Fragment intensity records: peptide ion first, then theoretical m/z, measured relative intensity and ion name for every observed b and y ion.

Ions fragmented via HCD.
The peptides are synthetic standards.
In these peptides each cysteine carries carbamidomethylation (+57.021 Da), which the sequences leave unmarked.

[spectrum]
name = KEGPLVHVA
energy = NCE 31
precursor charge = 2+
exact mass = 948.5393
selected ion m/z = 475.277
peak         Product m/z  rel_int      Annotation
1            381.219      9999         b7^2
2            624.372      9198         b6
3            761.430      5698         b7
4            326.182      5400         y3
5            692.409      3100         y7
6            189.123      2400         y2
7            821.452      1800         y8
8            430.753      1100         b8^2
9            425.251      800          y4
10           525.303      800          b5
11           635.388      700          y6
12           258.145      600          b2
13           315.166      300          b3
14           318.197      200          y6^2
15           538.335      200          y5

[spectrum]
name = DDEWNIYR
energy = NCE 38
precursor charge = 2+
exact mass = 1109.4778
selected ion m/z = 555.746
peak         Product m/z  rel_int      Annotation
1            565.309      9999         y4
2            751.389      9198         y5
3            231.061      6899         b2
4            338.182      5898         y2
5            175.119      4399         y1
6            451.266      3300         y3
7            880.431      2800         y6
8            360.104      1700         b3
9            546.183      400          b4
10           995.458      200          y7
11           660.226      100          b5

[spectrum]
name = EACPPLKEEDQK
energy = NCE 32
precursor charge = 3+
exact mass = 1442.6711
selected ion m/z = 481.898
peak         Product m/z  rel_int      Annotation
1            542.288      9999         y9^2
2            493.761      3601         y8^2
3            275.171      1999         y2
4            986.515      1500         y8
5            776.378      900          y6
6            147.113      700          y1
7            648.284      700          y5
8            622.303      600          y10^2
9            889.463      600          y7
10           519.241      400          y4
11           390.198      300          y3
12           388.693      200          y6^2
13           445.235      200          y7^2
14           649.290      200          b11^2
15           201.087      100          b2
16           361.118      100          b3
17           1083.568     100          y9

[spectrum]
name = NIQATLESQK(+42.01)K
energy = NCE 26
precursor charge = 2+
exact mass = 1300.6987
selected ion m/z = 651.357
peak         Product m/z  rel_int      Annotation
1            1074.579     9999         y9
2            946.520      9501         y8
3            875.483      7299         y7
4            228.134      5097         b2
5            661.352      4499         y5
6            356.193      3999         b3
7            532.309      3601         y4
8            774.436      3401         y6
9            537.793      2500         y9^2
10           427.230      1899         b4
11           317.218      1300         y2
12           147.113      1000         y1
13           528.278      800          b5
14           445.277      600          y3
15           594.335      600          y10^2
16           1155.600     600          b10
17           641.362      200          b6
18           770.404      200          b7
19           387.721      100          y6^2

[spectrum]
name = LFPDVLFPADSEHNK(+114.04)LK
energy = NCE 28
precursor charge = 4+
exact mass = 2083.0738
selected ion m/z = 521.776
peak         Product m/z  rel_int      Annotation
1            626.818      9999         y10^2
2            418.214      3100         y10^3
3            685.392      2099         b6
4            700.352      1899         y11^2
5            572.308      1600         b5
6            608.969      1200         b15^3
7            608.648      1000         y15^3
8            578.291      800          y9^2
9            261.160      700          b2
10           467.237      500          y11^3
11           542.773      500          y8^2
12           147.113      300          y1
13           485.259      300          y7^2
14           753.437      300          y5
15           756.894      300          y12^2
16           260.197      200          y2
17           616.378      200          y4
18           806.428      200          y13^2
19           863.942      200          y14^2
20           969.511      200          y7
21           1084.538     200          y8
22           358.213      100          b3
23           377.222      100          y5^2
24           473.239      100          b4
25           657.671      100          y16^3
26           832.460      100          b7
27           1155.575     100          y9

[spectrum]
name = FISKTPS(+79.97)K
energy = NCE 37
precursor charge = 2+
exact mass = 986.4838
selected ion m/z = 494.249
peak         Product m/z  rel_int      Annotation
1            261.160      9999         b2
2            147.113      3999         y1
3            577.334      3798         b5
4            727.339      2199         y6
5            348.192      1200         b3
6            476.287      1000         b4
7            411.164      900          y3

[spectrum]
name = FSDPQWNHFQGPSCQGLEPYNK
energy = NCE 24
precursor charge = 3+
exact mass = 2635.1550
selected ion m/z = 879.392
peak         Product m/z  rel_int      Annotation
1            1144.021     9999         y19^2
2            521.272      9657         y4
3            675.311      4658         y12^2
4            820.420      3750         y7
5            1201.535     3408         y20^2
6            350.135      3069         b3
7            646.801      3069         y11^2
8            938.426      2954         y16^2
9            1245.532     2954         b21^2
10           1058.453     2500         b18^2
11           1031.465     2386         y17^2
12           650.314      2273         y5
13           1287.554     2273         b10
14           1349.615     2273         y12
15           235.108      2046         b2
16           261.156      1590         y2
17           644.281      1590         b10^2
18           1245.051     1477         y21^2
19           1344.576     1250         b11
20           575.246      1136         b5
21           948.479      1136         y8
22           1095.495     909          y18^2
23           1292.594     909          y11
24           881.404      795          y15^2
25           908.878      795          b15^2
26           1159.496     795          b9
27           672.791      682          b11^2
28           761.325      682          b6
29           993.931      682          b17^2
30           1108.509     682          y9
31           147.113      568          y1
32           554.758      568          y9^2
33           875.368      568          b7
34           937.389      568          b16^2
35           1012.427     568          b8
36           739.341      454          y13^2
37           812.875      454          y14^2
38           844.849      454          b14^2
39           1195.541     454          y10
40           424.219      341          y3
41           721.318      341          b12^2
42           764.834      341          b13^2
43           447.187      227          b4
44           474.743      227          y8^2
45           1188.511     227          b20^2
46           1477.674     227          y13
47           1528.660     227          b13
48           580.251      114          b9^2

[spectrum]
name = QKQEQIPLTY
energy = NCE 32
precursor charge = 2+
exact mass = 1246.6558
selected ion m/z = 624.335
peak         Product m/z  rel_int      Annotation
1            283.129      9999         y2
2            182.081      7397         y1
3            493.266      5000         y4
4            755.405      2812         b6
5            378.206      1250         b6^2
6            642.321      1250         b5
7            965.541      1250         b8
8            385.219      729          b3
9            426.732      729          b7^2
10           514.262      729          b4
11           257.161      625          b2
12           396.213      521          y3
13           606.350      521          y5
14           852.457      521          b7
15           321.664      208          b5^2

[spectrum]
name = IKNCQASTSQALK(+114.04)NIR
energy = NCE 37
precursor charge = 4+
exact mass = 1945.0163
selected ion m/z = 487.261
peak         Product m/z  rel_int      Annotation
1            644.384      9999         y4
2            828.505      8100         y6
3            402.246      7402         y3
4            757.468      6801         y5
5            175.119      3798         y1
6            956.564      1999         y7
7            288.203      1899         y2
8            1043.596     1700         y8
9            242.186      1200         b2
10           356.229      1100         b3
11           379.238      800          y5^2
12           516.260      700          b4
13           522.301      600          y8^2
14           715.356      600          b6
15           322.696      500          y4^2
16           414.756      400          y6^2
17           1144.643     300          y9
18           258.634      200          b4^2
19           322.663      200          b5^2
20           358.181      200          b6^2
21           478.785      200          y7^2
22           591.309      200          b15^3
23           616.341      200          y10^2
24           802.388      200          b7

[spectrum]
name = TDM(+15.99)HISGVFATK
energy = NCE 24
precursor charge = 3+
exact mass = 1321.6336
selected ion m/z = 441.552
peak         Product m/z  rel_int      Annotation
1            611.300      9999         y11^2
2            553.787      5898         y10^2
3            709.388      5698         y7
4            466.266      4899         y4
5            622.356      2900         y6
6            501.176      2600         b4
7            319.198      1899         y3
8            480.269      1800         y9^2
9            248.160      1500         y2
10           822.472      1500         y8
11           233.637      1300         y4^2
12           758.314      1300         b7
13           217.082      1200         b2
14           147.113      1100         y1
15           857.382      900          b8
16           351.150      700          b6^2
17           565.334      500          y5
18           614.260      500          b5
19           251.092      400          b4^2
20           307.634      400          b5^2
21           379.661      300          b7^2
22           959.531      300          y9
23           355.198      200          y7^2
24           364.117      200          b3
25           1004.451     200          b9
26           411.740      100          y8^2
27           701.292      100          b6
28           1075.488     100          b10

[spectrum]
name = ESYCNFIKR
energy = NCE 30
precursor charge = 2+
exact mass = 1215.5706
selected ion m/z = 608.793
peak         Product m/z  rel_int      Annotation
1            837.440      9999         y6
2            500.755      8900         y7^2
3            677.409      8100         y5
4            544.271      6401         y8^2
5            175.119      5898         y1
6            303.214      4499         y2
7            1000.503     4399         y7
8            419.224      3899         y6^2
9            563.366      3899         y4
10           416.298      3501         y3
11           217.082      1800         b2
12           1087.535     700          y8
13           380.145      400          b3
14           801.287      400          b6
15           339.208      200          y5^2
16           654.219      100          b5